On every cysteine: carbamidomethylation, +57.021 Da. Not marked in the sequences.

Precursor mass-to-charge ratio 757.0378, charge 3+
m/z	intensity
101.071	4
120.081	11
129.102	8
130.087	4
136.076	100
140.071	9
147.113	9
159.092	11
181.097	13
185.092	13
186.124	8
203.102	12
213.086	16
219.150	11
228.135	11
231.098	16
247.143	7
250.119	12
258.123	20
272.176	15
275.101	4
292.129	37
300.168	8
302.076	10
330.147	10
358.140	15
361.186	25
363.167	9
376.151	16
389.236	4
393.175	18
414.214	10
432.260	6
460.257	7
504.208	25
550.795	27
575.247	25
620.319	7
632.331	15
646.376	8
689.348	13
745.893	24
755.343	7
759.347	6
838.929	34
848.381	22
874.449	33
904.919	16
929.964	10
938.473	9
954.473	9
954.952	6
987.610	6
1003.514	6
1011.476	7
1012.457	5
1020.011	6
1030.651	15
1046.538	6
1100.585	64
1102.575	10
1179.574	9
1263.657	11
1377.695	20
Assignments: 147.113 y1 +K; 389.236 y3 +LE; 646.376 y5 +KE; 1100.585 y9; 550.795 y9++; 1263.657 y10 +Y; 632.331 y10++; 1377.695 y11 +N; 689.348 y11++; 745.893 y12++ +I; 838.929 y13++ +W; 874.449 y14++ +A; 938.473 y15++ +Q; 1020.011 y16++ +Y; 231.098 b2 +ET; 129.102 y1-H2O; 130.087 y1-NH3; 929.964 y15-NH3++; 213.086 b2-H2O; 376.151 b3-H2O; 504.208 b4-H2O; 575.247 b5-H2O; 203.102 a2; 228.135 int IN; 258.123 int AW; 272.176 int WI-CO; 292.129 int YQ; 300.168 int WI; 363.167 int YQA; 393.175 int TYQ; 414.214 int WIN; 101.071 immonium Q; 136.076 immonium Y; 159.092 immonium W
Suggested sequence: ETYQAWINYPELDKELEK
Confidence in the match: very strong
Molecular formula: C104H153N23O34
Backbone bonds with an ion: 11 of 17
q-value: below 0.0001
Source protein: Phosphoglucomutase (BSQ49_03095, A0A3Q8C8Z5)
Taxon: Liquorilactobacillus hordei
Precursor neutral mass: 2268.092 Da
Residues the ladder does not order: E1-T2, P10-D13, K14-E15, L16-E17

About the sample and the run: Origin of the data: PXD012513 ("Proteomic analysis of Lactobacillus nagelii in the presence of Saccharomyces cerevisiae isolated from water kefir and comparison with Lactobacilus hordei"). The sample: organism: Liquorilactobacillus hordei; strain: TMW 1.1822; material: whole culture cells; treatment: none (single culture); time: 10 hour; medium: water kefir medium. Protease: trypsin. Mass spectrometer Q Exactive HF, fragmentation HCD.